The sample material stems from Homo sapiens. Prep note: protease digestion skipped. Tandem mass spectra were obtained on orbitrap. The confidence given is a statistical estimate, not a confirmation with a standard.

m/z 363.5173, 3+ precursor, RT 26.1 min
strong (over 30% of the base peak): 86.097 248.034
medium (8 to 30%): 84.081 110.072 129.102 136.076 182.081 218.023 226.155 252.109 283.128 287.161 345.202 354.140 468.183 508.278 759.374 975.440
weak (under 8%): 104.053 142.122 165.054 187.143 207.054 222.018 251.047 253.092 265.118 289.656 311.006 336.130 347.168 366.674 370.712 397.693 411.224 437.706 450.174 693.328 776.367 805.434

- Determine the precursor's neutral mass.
  1087.530 Da, where the mass equals 3 times (m/z − 1.00728).

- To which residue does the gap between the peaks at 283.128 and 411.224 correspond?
  The match is lysine (K): gap 128.096, residue mass 128.095.

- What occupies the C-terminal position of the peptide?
  The residue is tyrosine (Y).

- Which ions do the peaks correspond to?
  y1+ (182.081), y2+ (283.128), y3+ (411.224), y4+ (508.278), y6+ (759.374), y7++ (437.706), y8+ (975.440), y2-H2O+ (265.118), a2+ (187.143), internal-PK (226.155), internal-HN (252.109), internal-DH (253.092), internal-TDH-H2O (336.130), internal-TDH (354.140), internal-TDHN (468.183), imm K-NH3 (84.081), imm L/I (86.097), imm H (110.072), imm Y (136.076)

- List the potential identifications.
  LTDHNPKTY (99%)

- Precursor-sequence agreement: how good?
  Theory gives m/z 363.5172; the error is then +0.2 ppm.

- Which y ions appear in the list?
  y1, y2, y3, y4, y6, y7 and y8.

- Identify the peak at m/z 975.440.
  m/z 975.440 is assigned as y8+, that is, the last 8 residues (TDHNPKTY), charge 1+.

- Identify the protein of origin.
  Cullin-7 (CUL7, Q14999), residues 856 to 864 (shared; other genes: 1).